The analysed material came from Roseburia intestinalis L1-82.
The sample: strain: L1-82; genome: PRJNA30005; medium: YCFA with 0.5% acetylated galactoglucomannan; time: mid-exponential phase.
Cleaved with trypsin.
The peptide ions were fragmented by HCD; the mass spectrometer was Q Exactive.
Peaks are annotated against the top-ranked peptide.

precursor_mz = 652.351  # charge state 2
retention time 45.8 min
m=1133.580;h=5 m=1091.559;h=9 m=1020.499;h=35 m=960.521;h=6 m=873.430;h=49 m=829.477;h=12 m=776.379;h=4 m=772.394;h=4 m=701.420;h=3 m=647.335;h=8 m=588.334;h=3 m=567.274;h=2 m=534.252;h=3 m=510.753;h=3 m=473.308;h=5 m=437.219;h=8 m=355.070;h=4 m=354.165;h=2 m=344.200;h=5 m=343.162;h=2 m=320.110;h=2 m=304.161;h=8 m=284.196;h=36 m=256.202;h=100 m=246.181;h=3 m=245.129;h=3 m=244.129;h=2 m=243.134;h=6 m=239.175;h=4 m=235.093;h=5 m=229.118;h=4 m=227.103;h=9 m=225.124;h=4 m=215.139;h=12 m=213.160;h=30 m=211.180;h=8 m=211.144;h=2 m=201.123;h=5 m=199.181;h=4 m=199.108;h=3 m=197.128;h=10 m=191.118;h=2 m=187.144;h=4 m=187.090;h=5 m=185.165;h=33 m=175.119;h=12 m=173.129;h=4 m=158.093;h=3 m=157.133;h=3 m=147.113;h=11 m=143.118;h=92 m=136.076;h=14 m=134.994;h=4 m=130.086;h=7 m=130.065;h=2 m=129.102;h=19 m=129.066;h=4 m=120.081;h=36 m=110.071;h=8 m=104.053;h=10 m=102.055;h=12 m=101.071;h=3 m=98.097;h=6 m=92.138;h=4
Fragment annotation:
imm E	102.055
imm F	120.081
a1	143.118
y1-NH3	158.093
y1	175.119
internal LT-CO	187.144
internal LT-H2O	197.128
internal PE-CO	199.108
internal LT	215.139
internal EL-H2O	225.124
internal PE	227.103
internal EL	243.134
internal FP	245.129
a2	256.202
b2	284.196
y2	304.161
y7++	437.219
y8++	510.753
y4	534.252
y5	647.335
y6	776.379
y7	873.430
y8	1020.499
y9	1133.580
Suggested sequence: (cam)-LLFPELTEER, probability 0.75
Measured neutral mass: 1302.687 Da